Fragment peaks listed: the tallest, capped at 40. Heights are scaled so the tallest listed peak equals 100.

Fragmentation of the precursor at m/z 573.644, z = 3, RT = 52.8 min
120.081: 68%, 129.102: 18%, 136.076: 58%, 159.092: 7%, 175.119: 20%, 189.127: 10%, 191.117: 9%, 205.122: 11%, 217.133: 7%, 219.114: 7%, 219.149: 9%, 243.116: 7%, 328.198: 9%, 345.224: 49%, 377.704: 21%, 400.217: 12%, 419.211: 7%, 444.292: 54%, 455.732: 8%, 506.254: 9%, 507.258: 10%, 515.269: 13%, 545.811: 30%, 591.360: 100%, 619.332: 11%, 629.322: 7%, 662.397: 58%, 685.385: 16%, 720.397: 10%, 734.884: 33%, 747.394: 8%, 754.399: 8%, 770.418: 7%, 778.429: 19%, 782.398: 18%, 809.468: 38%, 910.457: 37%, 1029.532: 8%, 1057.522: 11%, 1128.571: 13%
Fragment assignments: immonium F at 120.081; immonium Y at 136.076; immonium W at 159.092; y1 at 175.119; internal-FA-CO at 191.117; internal-FA at 219.114; y3-NH3 at 328.198; y3 at 345.224; y4 at 444.292; b6^2 at 455.732; b3 at 506.254; y5 at 591.360; b4 at 619.332; y6 at 662.397; y11^2 at 685.385; a5 at 754.399; y12^2 at 778.429; b5 at 782.398; y7 at 809.468; b6 at 910.457; a7 at 1029.532; b7 at 1057.522; b8 at 1128.571
Match: YWRLYQFAFVGLR
Match probability: 0.99
Next best: n/a
Modified residues: none
Elemental formula: C86H119N21O17
Theoretical neutral mass: 1717.9093 Da
Explained intensity: 74%
Backbone bonds with an ion: 11 of 12
Order taken from the database: G11-L12

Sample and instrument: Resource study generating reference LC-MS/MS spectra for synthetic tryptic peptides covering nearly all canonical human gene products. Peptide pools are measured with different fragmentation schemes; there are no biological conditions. Sample details: run type: standard. Fragmentation | HCD. These are synthetic peptides, not a digest.